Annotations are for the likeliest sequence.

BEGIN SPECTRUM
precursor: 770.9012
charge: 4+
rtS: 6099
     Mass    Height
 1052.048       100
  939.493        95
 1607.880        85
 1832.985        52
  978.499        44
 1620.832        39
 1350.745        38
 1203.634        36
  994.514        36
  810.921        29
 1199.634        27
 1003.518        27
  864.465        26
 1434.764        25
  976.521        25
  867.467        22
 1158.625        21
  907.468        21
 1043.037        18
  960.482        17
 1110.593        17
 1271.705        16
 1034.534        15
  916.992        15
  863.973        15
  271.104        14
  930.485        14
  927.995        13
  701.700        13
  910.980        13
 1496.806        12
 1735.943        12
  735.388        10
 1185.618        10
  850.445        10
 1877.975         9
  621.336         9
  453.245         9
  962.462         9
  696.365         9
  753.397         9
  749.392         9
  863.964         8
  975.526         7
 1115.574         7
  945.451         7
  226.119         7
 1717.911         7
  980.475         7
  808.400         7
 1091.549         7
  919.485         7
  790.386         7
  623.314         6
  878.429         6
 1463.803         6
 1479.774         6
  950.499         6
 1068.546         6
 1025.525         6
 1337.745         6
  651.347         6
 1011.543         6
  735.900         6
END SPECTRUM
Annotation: 271.10 is y2, 1158.63 is y9, 1271.71 is y10, 1434.76 is y11, 1620.83 is y13, 810.92 is y13 2+, 867.47 is y14 2+, 910.98 is y15 2+, 1877.98 is y16, 939.49 is y16 2+, 1003.52 is y17 2+, 1052.05 is y18 2+, 701.70 is y18 3+, 994.51 is y28 3+, 453.25 is b5, 621.34 is b7, 749.39 is b8, 850.45 is b9, 907.47 is b10, 978.50 is b11, 930.49 is y16-H2O 2+, 1043.04 is y18-H2O 2+, 960.48 is b11-H2O, 950.50 is a11, 226.12 is int PQ, 623.31 is int PQPAQT
Leading candidate: VAGPQPAQTGAPQGSLGEYLFERLTLKHD
Conf.: 0.99
Other contenders: none
Modifications: none | Precursor mass error: +1.0 ppm | Share of listed intensity explained: 53% | Cleavages seen: 16 of 28

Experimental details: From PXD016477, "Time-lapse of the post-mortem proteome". Biological source: Mus musculus. Conditions of this sample: strain: CBB6F1; material: mandible (dentary); genotype: wild type; treatment: post-mortem at 21 °C; time: 24 h post-mortem. Digestion of the proteins employed trypsin. Acquisition instrument: Q Exactive.